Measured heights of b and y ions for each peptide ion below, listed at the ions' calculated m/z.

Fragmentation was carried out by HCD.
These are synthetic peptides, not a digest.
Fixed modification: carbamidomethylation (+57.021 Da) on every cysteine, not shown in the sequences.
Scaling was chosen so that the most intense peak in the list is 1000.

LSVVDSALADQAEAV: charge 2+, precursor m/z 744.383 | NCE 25
x:189.123 | intensity:1000 | id:y2
x:672.356 | intensity:511 | id:b7
x:785.440 | intensity:433 | id:b8
x:1170.600 | intensity:414 | id:b12
x:1099.563 | intensity:388 | id:b11
x:118.086 | intensity:338 | id:y1
x:300.192 | intensity:322 | id:b3
x:856.477 | intensity:321 | id:b9
x:399.260 | intensity:302 | id:b4
x:1299.643 | intensity:299 | id:b13
x:971.504 | intensity:265 | id:b10
x:632.289 | intensity:262 | id:y6
x:201.123 | intensity:253 | id:b2
x:514.287 | intensity:247 | id:b5

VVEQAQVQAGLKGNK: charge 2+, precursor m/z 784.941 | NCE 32
x:914.542 | intensity:1000 | id:y9
x:1113.637 | intensity:983 | id:y11
x:199.144 | intensity:875 | id:b2
x:815.473 | intensity:753 | id:y8
x:687.415 | intensity:738 | id:y7
x:1042.600 | intensity:725 | id:y10
x:616.378 | intensity:647 | id:y6
x:318.177 | intensity:589 | id:y3
x:446.272 | intensity:527 | id:y4
x:685.873 | intensity:519 | id:y13(2+)
x:1370.739 | intensity:487 | id:y13
x:527.282 | intensity:341 | id:b5
x:1241.696 | intensity:281 | id:y12
x:655.341 | intensity:247 | id:b6
x:328.187 | intensity:233 | id:b3
x:735.407 | intensity:216 | id:y14(2+)
x:456.245 | intensity:205 | id:b4
x:621.352 | intensity:203 | id:y12(2+)
x:147.113 | intensity:169 | id:y1
x:559.356 | intensity:157 | id:y5
x:754.409 | intensity:149 | id:b7
x:557.322 | intensity:125 | id:y11(2+)
x:261.156 | intensity:110 | id:y2
x:882.468 | intensity:50 | id:b8
x:1422.770 | intensity:44 | id:b14
x:521.804 | intensity:42 | id:y10(2+)
x:626.356 | intensity:35 | id:b12(2+)
x:953.505 | intensity:35 | id:b9
x:457.775 | intensity:31 | id:y9(2+)
x:1308.727 | intensity:29 | id:b13
x:1123.611 | intensity:27 | id:b11

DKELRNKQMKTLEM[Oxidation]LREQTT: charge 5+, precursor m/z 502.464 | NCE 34
x:120.066 | intensity:1000 | id:y1
x:221.113 | intensity:115 | id:y2
x:636.348 | intensity:107 | id:b10(2+)
x:244.129 | intensity:98 | id:b2
x:538.959 | intensity:86 | id:b13(3+)
x:506.780 | intensity:85 | id:b8(2+)
x:424.568 | intensity:78 | id:b10(3+)
x:373.172 | intensity:72 | id:b3
x:763.400 | intensity:72 | id:b18(3+)
x:442.751 | intensity:67 | id:b7(2+)
x:495.945 | intensity:64 | id:b12(3+)
x:458.250 | intensity:56 | id:b11(3+)
x:720.714 | intensity:52 | id:b17(3+)
x:572.301 | intensity:44 | id:b9(2+)
x:686.872 | intensity:40 | id:b11(2+)
x:683.356 | intensity:35 | id:y11(2+)
x:743.414 | intensity:33 | id:b12(2+)
x:587.971 | intensity:27 | id:b14(3+)
x:884.495 | intensity:26 | id:b7
x:321.682 | intensity:24 | id:b5(2+)
x:378.704 | intensity:18 | id:b6(2+)
x:187.090 | intensity:10 | id:b3(2+)

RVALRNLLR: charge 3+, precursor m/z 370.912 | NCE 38
x:175.119 | intensity:1000 | id:y1
x:327.214 | intensity:426 | id:b3
x:355.725 | intensity:345 | id:b6(2+)
x:288.203 | intensity:340 | id:y2
x:515.330 | intensity:268 | id:y4
x:477.814 | intensity:259 | id:y8(2+)
x:298.703 | intensity:227 | id:b5(2+)
x:440.298 | intensity:217 | id:b4
x:401.287 | intensity:175 | id:y3
x:428.280 | intensity:141 | id:y7(2+)
x:256.177 | intensity:118 | id:b2
x:468.809 | intensity:41 | id:b8(2+)
x:392.761 | intensity:25 | id:y6(2+)
x:336.219 | intensity:18 | id:y5(2+)

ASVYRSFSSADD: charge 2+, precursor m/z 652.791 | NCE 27
x:249.072 | intensity:1000 | id:y2
x:1056.511 | intensity:601 | id:b10
x:811.410 | intensity:356 | id:b7
x:898.442 | intensity:351 | id:b8
x:985.474 | intensity:305 | id:b9
x:1047.438 | intensity:282 | id:y9
x:159.076 | intensity:232 | id:b2
x:134.045 | intensity:185 | id:y1
x:586.273 | intensity:176 | id:b11(2+)
x:320.109 | intensity:162 | id:y3
x:577.309 | intensity:144 | id:b5
x:494.173 | intensity:114 | id:y5
x:407.141 | intensity:110 | id:y4
x:884.374 | intensity:105 | id:y8
x:1146.506 | intensity:104 | id:y10
x:1171.538 | intensity:79 | id:b11
x:664.341 | intensity:73 | id:b6
x:493.241 | intensity:58 | id:b9(2+)
x:258.145 | intensity:58 | id:b3
x:573.757 | intensity:55 | id:y10(2+)
x:528.759 | intensity:35 | id:b10(2+)
x:449.725 | intensity:35 | id:b8(2+)
x:1233.538 | intensity:19 | id:y11
x:641.241 | intensity:17 | id:y6
x:421.208 | intensity:17 | id:b4
x:406.208 | intensity:12 | id:b7(2+)
x:617.273 | intensity:11 | id:y11(2+)
x:524.223 | intensity:5 | id:y9(2+)

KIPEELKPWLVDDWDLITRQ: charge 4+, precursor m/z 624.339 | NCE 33
x:404.225 | intensity:1000 | id:y3
x:517.309 | intensity:896 | id:y4
x:630.393 | intensity:384 | id:y5
x:745.420 | intensity:235 | id:y6
x:242.186 | intensity:216 | id:b2
x:932.978 | intensity:199 | id:b15(2+)
x:782.424 | intensity:167 | id:b13(2+)
x:597.324 | intensity:90 | id:b5
x:303.178 | intensity:89 | id:y2
x:259.158 | intensity:78 | id:y4(2+)
x:147.076 | intensity:70 | id:y1
x:315.700 | intensity:65 | id:y5(2+)
x:783.426 | intensity:63 | id:b19(3+)
x:617.863 | intensity:52 | id:b10(2+)
x:710.408 | intensity:46 | id:b6
x:667.398 | intensity:44 | id:b11(2+)
x:724.911 | intensity:42 | id:b12(2+)
x:838.503 | intensity:40 | id:b7
x:989.520 | intensity:25 | id:b16(2+)
x:468.282 | intensity:17 | id:b4
x:875.464 | intensity:16 | id:b14(2+)
x:931.500 | intensity:13 | id:y7
x:561.321 | intensity:10 | id:b9(2+)
x:1234.719 | intensity:7 | id:b10
x:202.616 | intensity:7 | id:y3(2+)
x:1121.635 | intensity:6 | id:b9
x:466.253 | intensity:5 | id:y7(2+)
x:339.239 | intensity:5 | id:b3
x:1161.553 | intensity:5 | id:y9
x:445.267 | intensity:4 | id:b11(3+)
x:719.372 | intensity:4 | id:y17(3+)
x:373.214 | intensity:4 | id:y6(2+)